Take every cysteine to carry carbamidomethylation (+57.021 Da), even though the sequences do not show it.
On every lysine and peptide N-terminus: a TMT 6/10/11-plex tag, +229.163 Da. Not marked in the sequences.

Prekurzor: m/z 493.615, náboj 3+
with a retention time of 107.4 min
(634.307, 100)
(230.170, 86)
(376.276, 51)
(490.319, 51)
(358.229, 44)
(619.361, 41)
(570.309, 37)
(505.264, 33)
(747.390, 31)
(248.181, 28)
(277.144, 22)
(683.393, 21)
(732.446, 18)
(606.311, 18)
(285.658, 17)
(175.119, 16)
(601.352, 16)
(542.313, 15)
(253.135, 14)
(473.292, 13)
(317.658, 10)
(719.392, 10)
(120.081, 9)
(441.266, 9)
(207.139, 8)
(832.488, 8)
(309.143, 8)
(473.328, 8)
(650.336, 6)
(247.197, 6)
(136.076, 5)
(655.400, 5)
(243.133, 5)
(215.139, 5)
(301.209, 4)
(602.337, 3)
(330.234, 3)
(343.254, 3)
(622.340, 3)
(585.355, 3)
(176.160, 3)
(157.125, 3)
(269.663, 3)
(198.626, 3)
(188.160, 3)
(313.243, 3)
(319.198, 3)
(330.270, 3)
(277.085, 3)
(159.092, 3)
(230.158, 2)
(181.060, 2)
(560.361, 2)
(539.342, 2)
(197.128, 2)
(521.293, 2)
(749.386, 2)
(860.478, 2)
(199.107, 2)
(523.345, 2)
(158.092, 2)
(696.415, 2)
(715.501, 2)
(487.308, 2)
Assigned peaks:
376.28	y(1) +K
490.32	y(2) +N
619.36	y(3) +E
732.45	y(4) +L
358.23	b(1) +Q
505.26	b(2) +M[+15.9949]
634.31	b(3) +E
747.39	b(4) +L
860.48	b(5) +L
473.29	y(2)-17
601.35	y(3)-18
602.34	y(3)-17
441.27	b(2)-64
570.31	b(3)-64
683.39	b(4)-64
330.23	a(1)
606.31	a(3)
719.39	a(4)
215.14	int EL-28
243.13	int EL
277.09	int M[+15.9949]E
230.17	cleaved tag
Proposed peptide: QM[+15.9949]ELLENK
Conf.: very high, 99%
Chemical formula: C58[13C]8H113N13[15N]2O20S; Explained intensity: 70%; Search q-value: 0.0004; From protein: Protein HTATIP2 (HTATIP2, Q9BUP3); Protein's organism: Homo sapiens; Observed mass: 1477.823 Da; Residues whose order the peaks leave open: none

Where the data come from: Sample species: Homo sapiens. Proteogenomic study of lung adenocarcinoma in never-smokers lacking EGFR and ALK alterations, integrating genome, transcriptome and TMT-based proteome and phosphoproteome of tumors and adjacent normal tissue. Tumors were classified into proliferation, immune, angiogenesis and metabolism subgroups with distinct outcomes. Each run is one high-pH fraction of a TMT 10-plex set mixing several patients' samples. Conditions of this sample: material: lung tissue; clinical group: never-smoker lung adenocarcinoma without EGFR or ALK alteration; extract: tryptic peptides, high-pH reversed-phase fraction, global proteome; fraction: 6. Protease for the digest: trypsin. Acquired on Q Exactive with HCD.